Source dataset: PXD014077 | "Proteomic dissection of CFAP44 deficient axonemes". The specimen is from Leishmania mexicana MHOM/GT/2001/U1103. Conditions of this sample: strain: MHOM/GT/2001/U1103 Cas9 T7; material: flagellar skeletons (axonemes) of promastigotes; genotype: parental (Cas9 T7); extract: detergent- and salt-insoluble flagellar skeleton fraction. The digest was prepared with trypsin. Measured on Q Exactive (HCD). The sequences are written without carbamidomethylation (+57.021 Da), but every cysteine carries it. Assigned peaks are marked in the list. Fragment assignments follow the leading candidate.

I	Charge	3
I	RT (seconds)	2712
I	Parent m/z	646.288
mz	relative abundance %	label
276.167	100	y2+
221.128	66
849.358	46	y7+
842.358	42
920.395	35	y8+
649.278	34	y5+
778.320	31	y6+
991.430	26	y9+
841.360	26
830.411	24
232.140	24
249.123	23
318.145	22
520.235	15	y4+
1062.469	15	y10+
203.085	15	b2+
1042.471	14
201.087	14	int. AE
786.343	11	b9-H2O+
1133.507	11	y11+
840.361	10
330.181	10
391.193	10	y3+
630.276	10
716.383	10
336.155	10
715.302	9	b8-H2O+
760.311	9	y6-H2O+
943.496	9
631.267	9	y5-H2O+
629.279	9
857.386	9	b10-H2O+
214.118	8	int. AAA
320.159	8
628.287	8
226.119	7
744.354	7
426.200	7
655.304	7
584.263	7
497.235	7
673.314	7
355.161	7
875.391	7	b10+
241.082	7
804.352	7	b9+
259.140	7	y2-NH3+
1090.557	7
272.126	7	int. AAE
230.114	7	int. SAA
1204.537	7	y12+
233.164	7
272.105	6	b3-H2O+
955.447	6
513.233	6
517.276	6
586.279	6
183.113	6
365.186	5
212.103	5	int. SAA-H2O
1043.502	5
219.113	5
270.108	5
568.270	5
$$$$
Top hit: AMSAAEATAAAAAAEEEDTR
Confidence: confident, 99%
Formula: C76H125N23O34S; Explained intensity: 50%; Cleavages seen: 12 of 19; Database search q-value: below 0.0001; Source protein: Uncharacterized protein (LMXM_36_5340, E9ATW8); Position in protein: 189-208; Observed mass: 1935.842 Da; Order not fixed by the main ion series: A1-M2, S3-T8, T19-R20